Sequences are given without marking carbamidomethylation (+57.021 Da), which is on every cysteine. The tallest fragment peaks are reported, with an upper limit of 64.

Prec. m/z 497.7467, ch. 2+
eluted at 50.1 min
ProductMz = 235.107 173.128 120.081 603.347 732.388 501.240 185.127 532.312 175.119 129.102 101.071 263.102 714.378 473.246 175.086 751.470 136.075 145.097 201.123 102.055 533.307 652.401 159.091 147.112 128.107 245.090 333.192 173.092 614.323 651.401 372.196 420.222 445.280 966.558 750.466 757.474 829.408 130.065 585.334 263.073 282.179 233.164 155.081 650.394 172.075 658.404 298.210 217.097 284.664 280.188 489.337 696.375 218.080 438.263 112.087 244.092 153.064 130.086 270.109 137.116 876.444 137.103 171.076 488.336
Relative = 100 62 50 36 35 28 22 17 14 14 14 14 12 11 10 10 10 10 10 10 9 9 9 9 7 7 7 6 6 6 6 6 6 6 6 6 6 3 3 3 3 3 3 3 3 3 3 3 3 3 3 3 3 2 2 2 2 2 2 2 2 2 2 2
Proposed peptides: {"DFEASFIR[Label:13C(6)15N(4)]": "99%"}
Elemental formula: C39[13C]6H65N7[15N]4O14 | Matched intensity: 46% | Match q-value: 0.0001 | Species: Homo sapiens | Measured neutral mass: 993.479 Da
Assignments: 185.13 [y1], 298.21 [y2], 445.28 [y3], 532.31 [y4], 603.35 [y5], 732.39 [y6], 263.10 [b2], 585.33 [y5-H2O], 714.38 [y6-H2O], 245.09 [b2-H2O], 235.11 [a2], 102.06 [Imm-E], 120.08 [Imm-F]

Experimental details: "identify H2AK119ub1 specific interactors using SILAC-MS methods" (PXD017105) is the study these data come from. The sample under study is from Homo sapiens. The digest was prepared with trypsin. MS/MS on Q Exactive, fragmentation by HCD.